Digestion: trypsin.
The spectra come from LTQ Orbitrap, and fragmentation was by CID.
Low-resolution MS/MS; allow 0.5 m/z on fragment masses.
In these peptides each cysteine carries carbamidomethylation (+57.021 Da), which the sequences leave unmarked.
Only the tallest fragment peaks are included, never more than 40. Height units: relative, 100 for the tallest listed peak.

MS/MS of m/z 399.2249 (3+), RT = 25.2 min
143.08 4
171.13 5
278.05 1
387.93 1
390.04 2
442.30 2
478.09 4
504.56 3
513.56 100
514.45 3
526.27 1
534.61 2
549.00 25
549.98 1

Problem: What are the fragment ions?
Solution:
  442.30 y_7^2
  478.09 y_8^2
  513.56 y_9^2
  549.00 y_10^2
  171.13 b_2
  143.08 a_2

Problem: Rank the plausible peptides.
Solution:
1. VAAASIEHNRK [0.99]

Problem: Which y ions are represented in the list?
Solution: y7, y8, y9 and y10.

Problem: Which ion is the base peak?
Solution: m/z 513.56 is identified as y_9^2, representing the last 9 residues (AASIEHNRK), charge 2+.